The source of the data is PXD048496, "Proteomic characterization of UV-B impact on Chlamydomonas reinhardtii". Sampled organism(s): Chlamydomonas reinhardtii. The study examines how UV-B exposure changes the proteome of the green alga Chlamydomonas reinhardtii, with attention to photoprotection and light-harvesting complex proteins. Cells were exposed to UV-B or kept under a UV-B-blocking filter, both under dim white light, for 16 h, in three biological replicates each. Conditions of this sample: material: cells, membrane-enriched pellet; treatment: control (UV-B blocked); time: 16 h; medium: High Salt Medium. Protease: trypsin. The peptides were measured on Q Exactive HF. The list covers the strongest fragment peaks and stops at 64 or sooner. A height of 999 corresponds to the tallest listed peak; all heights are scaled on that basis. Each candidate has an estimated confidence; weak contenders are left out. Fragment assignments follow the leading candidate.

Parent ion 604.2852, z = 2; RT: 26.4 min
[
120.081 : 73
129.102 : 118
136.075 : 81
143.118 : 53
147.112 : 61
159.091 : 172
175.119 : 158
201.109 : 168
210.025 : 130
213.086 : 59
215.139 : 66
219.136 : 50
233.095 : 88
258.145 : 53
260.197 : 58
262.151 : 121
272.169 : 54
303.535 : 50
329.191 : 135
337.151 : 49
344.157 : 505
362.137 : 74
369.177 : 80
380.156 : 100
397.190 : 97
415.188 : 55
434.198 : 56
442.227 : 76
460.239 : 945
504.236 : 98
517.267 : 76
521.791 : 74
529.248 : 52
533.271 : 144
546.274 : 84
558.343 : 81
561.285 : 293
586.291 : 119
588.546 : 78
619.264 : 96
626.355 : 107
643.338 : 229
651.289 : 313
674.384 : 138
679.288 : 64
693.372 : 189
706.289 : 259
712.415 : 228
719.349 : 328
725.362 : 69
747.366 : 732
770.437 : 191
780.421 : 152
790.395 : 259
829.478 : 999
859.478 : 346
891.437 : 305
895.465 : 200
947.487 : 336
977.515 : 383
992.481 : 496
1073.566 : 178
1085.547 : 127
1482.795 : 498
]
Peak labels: 147.112: y1 +K | 460.239: y4 +PSE | 561.285: y5 +T | 747.366: y6 +W | 947.487: y8 +TV | 362.137: b3 +EMT | 129.102: y1-H2O | 258.145: y2-H2O | 442.227: y4-H2O | 233.095: a2 | 159.091: imm. W
Interpretation: EMTVWTPSEK
Estimated confidence: firm, 99%
Mods: none; Formula: C53H82N12O18S; Intensity explained: 24%; Protein match: Alpha-1,4 glucan phosphorylase (PHOA, Q2VA40); Residues: 244-253; Precursor neutral mass: 1206.556 Da; Residues the ladder does not order: E1-M2, P7-E9